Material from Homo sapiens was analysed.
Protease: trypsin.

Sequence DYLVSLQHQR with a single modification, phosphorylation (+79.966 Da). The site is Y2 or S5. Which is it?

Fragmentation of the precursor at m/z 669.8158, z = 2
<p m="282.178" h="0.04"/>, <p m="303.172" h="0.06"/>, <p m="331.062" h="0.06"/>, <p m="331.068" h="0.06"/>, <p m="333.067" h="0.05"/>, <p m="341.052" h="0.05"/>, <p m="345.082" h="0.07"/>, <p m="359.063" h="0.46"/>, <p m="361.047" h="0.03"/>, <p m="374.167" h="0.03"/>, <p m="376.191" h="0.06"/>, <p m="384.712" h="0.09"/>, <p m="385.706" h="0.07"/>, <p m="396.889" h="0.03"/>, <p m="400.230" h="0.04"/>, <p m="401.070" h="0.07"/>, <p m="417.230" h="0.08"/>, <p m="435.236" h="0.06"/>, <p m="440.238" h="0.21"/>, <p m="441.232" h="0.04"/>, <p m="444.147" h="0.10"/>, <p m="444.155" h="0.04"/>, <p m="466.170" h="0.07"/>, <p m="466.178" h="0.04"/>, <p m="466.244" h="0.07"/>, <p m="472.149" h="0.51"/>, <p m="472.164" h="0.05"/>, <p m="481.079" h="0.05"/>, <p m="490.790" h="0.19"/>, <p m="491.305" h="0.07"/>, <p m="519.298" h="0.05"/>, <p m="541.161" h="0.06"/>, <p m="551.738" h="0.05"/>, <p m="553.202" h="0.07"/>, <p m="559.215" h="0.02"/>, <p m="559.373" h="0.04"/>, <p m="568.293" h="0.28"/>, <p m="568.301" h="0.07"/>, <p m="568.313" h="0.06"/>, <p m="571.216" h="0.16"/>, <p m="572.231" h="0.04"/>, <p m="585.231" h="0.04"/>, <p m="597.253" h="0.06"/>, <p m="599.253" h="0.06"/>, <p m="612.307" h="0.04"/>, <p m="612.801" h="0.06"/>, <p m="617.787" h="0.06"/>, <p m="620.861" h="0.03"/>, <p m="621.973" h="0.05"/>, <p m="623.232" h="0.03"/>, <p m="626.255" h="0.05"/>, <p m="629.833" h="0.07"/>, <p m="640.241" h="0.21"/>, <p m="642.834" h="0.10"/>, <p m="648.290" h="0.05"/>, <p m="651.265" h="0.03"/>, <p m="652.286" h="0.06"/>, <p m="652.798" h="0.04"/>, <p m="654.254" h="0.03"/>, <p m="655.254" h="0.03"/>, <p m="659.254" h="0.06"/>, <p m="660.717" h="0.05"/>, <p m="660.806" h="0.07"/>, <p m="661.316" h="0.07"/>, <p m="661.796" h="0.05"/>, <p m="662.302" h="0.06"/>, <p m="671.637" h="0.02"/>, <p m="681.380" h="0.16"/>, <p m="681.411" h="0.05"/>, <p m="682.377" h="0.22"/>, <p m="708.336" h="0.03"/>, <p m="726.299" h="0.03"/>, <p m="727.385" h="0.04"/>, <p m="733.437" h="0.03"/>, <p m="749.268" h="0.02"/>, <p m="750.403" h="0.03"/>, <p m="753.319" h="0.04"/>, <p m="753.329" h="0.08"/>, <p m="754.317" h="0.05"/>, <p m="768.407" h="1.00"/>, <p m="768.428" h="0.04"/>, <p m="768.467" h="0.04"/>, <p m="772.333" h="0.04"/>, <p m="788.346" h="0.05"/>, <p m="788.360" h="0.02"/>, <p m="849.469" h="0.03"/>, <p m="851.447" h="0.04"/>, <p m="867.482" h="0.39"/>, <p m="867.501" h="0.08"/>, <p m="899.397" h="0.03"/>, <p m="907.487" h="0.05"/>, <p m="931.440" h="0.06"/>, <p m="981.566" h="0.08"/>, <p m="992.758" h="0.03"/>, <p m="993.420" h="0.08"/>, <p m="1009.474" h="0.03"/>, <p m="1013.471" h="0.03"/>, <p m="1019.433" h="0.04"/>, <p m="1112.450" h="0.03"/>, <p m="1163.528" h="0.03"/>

The modification lies on Y2, hence DY(ph)LVSLQHQR. A fit to b2 at 359.063, b3 at 472.149 and y6 at 768.407 is obtained with Y2 and not with S5.

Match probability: 99%
Assigned peaks: 303.172 (y2 +QR), 440.238 (y3 +H), 568.293 (y4 +Q), 681.380 (y5 +L), 768.407 (y6 +S), 384.712 (y6^2), 867.482 (y7 +V), 490.790 (y8^2 +L), 612.307 (y9^2 +Y(ph)), 359.063 (b2 +DY(ph)), 472.149 (b3 +L), 571.216 (b4 +V), 899.397 (b7 +SLQ), 750.403 (y6-H2O), 376.191 (y6-NH3^2), 849.469 (y7-H2O), 341.052 (b2-H2O), 553.202 (b4-H2O), 640.241 (b5-H2O), 753.319 (b6-H2O), 1019.433 (b8-NH3), 331.068 (a2), 444.155 (a3), 660.806 (precursor-H2O^2), 466.244 (internal-SLQH)